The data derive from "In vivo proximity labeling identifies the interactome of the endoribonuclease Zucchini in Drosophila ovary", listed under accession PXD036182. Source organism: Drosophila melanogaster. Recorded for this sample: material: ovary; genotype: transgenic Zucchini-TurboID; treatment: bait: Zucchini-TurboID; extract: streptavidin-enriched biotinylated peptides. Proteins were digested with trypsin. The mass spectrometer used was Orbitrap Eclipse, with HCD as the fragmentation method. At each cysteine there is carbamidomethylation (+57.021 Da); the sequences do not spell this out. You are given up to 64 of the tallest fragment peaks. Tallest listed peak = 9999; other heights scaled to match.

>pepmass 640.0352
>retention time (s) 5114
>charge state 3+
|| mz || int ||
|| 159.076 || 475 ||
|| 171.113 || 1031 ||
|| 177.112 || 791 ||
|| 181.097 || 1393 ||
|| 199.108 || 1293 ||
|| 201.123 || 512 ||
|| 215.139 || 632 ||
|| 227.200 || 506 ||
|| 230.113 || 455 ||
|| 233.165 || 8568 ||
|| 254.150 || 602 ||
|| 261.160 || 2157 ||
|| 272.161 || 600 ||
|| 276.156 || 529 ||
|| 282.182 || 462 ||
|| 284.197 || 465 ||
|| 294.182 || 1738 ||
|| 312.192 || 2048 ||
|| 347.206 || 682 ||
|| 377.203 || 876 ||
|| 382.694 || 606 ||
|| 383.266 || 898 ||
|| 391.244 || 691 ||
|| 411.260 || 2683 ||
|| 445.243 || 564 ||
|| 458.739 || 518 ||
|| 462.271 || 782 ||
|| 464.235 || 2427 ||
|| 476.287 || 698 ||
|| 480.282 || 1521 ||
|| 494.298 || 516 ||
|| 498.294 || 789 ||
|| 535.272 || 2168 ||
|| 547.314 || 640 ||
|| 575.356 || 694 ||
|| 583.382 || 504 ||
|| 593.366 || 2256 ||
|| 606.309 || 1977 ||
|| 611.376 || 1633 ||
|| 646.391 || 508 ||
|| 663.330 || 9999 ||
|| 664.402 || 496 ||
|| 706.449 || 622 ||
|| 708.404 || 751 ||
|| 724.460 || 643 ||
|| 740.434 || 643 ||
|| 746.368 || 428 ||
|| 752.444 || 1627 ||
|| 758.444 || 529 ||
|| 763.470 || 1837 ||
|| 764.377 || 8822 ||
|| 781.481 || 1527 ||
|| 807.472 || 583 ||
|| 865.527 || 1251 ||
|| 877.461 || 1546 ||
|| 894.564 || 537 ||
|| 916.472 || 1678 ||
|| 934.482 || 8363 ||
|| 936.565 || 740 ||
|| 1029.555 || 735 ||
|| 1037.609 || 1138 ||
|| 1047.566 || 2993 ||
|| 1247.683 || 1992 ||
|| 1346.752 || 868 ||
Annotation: int. TG = 159.08, int. LG = 171.11, int. PT-H2O = 181.10, int. PT = 199.11, int. SI = 201.12, int. TI = 215.14, int. TGA = 230.11, a2 = 233.17, int. GLT-H2O = 254.15, b2 = 261.16, int. GLT = 272.16, y2 = 276.16, int. ILG = 284.20, int. IPT-H2O = 294.18, int. IPT = 312.19, y3 = 377.20, y8 2+ = 382.69, int. PTIV = 411.26, y10-H2O 2+ = 458.74, y4 = 464.24, int. PTIVS = 498.29, y5 = 535.27, y6 = 606.31, int. PTIVSI = 611.38, y7 = 663.33, b7-H2O = 740.43, y8-H2O = 746.37, b7 = 758.44, y8 = 764.38, y9 = 877.46, y10-H2O = 916.47, y10 = 934.48, y11-H2O = 1029.56, y11 = 1047.57, y13 = 1247.68, y14 = 1346.75
Peptide: FIPTIVSILGLTGAASTEK 0.99
Molecular formula: C88H148N20O27 | Explained intensity: 75% | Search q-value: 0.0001 | Protein's organism: Drosophila melanogaster | Order taken from the database: F1-I2, P3-I5, E18-K19
Looks chimeric with: AAVTAIGFILFR, charge 2, m/z 639.88; its peaks: y6 = 752.44, y7 = 865.53, y8 = 936.57, y9 = 1037.61